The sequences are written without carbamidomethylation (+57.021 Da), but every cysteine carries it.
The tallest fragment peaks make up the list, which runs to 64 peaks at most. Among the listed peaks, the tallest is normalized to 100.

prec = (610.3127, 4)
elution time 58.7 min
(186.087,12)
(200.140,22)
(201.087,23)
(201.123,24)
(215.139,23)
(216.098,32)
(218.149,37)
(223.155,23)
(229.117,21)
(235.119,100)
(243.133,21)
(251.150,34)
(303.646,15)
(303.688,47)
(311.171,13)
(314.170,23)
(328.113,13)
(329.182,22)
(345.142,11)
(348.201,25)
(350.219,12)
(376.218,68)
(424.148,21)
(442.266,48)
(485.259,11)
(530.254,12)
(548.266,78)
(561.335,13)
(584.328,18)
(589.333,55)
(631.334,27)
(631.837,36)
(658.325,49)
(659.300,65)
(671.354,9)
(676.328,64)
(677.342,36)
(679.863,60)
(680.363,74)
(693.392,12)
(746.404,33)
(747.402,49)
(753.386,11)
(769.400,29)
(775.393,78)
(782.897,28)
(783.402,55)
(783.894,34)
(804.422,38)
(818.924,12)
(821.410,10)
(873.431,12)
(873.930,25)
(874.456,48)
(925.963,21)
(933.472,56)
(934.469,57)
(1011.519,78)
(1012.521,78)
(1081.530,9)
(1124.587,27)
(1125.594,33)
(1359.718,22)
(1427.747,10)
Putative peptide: KAELFSQEFPHIHVVQGDGTAK (90%)
Modifications: none | Theoretical neutral mass: 2437.2390 Da | Protein: Trk system potassium uptake protein TrkA (trkA, A0AAX1K2F9) | Species: Streptococcus mutans | Order not shown by the fragments: K1-A2, S6-Q7, G17-D18, G19-T20, A21-K22
Fragment matches: [(235.12, "PH internal"), (1012.52, "y10 isotope"), (548.27, "y6"), (1011.52, "y10"), (775.39, "y8"), (680.36, "y13^2 isotope"), (376.22, "y4"), (659.30, "y7-17"), (676.33, "y7"), (679.86, "y13^2"), (934.47, "b8 isotope"), (933.47, "b8"), (589.33, "b5"), (658.33, "y7-18"), (442.27, "b4"), (874.46, "y9"), (804.42, "b7"), (218.15, "y2"), (631.84, "y12^2 isotope"), (251.15, "HI internal"), (1125.59, "y11 isotope"), (216.10, "SQ internal"), (782.90, "b13^2"), (1124.59, "y11"), (631.33, "y12^2"), (873.93, "y16-17^2 isotope"), (348.20, "PHI internal"), (201.12, "y2-17"), (223.16, "HI-28 internal"), (314.17, "AEL internal"), (201.09, "AE internal"), (215.14, "EL-28 internal"), (200.14, "b2"), (329.18, "b3"), (243.13, "EL internal"), (584.33, "PHIHV internal"), (561.34, "a5"), (311.17, "b3-18"), (873.43, "y16-17^2"), (186.09, "QG internal"), (350.22, "IHV internal"), (530.25, "y6-18"), (753.39, "y14^2"), (345.14, "SQE internal"), (485.26, "PHIH internal"), (1427.75, "b12"), (671.35, "y13-17^2")]

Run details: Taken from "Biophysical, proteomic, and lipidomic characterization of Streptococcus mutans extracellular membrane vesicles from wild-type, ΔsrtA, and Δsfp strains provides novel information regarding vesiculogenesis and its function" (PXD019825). Organism: Streptococcus mutans serotype C. Conditions of this sample: material: cytoplasmic membrane; medium: Terleckyj defined medium; genotype: wild type. The digest was prepared with trypsin. Spectrometer: Q Exactive HF.